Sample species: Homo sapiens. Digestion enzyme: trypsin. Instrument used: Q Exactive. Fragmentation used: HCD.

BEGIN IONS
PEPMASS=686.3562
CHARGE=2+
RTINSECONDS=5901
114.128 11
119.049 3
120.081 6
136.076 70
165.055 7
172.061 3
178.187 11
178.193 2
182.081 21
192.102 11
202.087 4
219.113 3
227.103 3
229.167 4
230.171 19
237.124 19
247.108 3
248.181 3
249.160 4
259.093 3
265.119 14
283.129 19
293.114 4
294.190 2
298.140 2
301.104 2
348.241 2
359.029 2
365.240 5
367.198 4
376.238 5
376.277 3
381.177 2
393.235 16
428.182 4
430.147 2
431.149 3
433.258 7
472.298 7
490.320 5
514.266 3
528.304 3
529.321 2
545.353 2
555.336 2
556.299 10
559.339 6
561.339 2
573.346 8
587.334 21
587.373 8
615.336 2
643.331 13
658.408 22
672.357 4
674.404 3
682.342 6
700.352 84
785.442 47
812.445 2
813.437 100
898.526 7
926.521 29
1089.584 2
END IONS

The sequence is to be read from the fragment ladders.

Taking the precursor at m/z 686.3562 with its charge of 2+, we get a neutral mass of 1370.698 Da.

y ladder, starting at 19.018 for water plus a proton, read from the C-terminus:
y1 182.081: +163.063 = Y
y2 283.129: +101.048 = T
y 672.357: +389.228 = a gap, left open
Step from the final y ion to the whole peptide (MH+): 699.35 = a gap, left open

b ladder, starting at 1.007 for a proton, read from the N-terminus:
b1 393.235: +392.228 = Y with the terminal +229.16
b2 556.299: +163.064 = Y
b3 643.331: +87.032 = S
b4 700.352: +57.021 = G
b5 813.437: +113.085 = L/I
b6 926.521: +113.084 = L/I
b7 1089.584: +163.063 = Y
From the last b ion up to MH+ less water: 264.11 = a gap, perhaps T + Y

This spectrum was matched to [TMT6plex]-YYSGLIYTY, which has a computed mass of 1370.696 Da. The steps do not tell L from I, so the letters chosen there are not shown by the ladders.

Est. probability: 0.99
Interpreted peaks: 182.08 = y1, 283.13 = y2, 672.36 = y5, 393.24 = b1, 556.30 = b2, 643.33 = b3, 700.35 = b4, 813.44 = b5, 926.52 = b6, 1089.58 = b7, 265.12 = y2-H2O, 428.18 = y3-H2O, 682.34 = b4-H2O, 365.24 = a1, 528.30 = a2, 615.34 = a3, 785.44 = a5, 898.53 = a6, 136.08 = Imm-Y, 230.17 = intact tag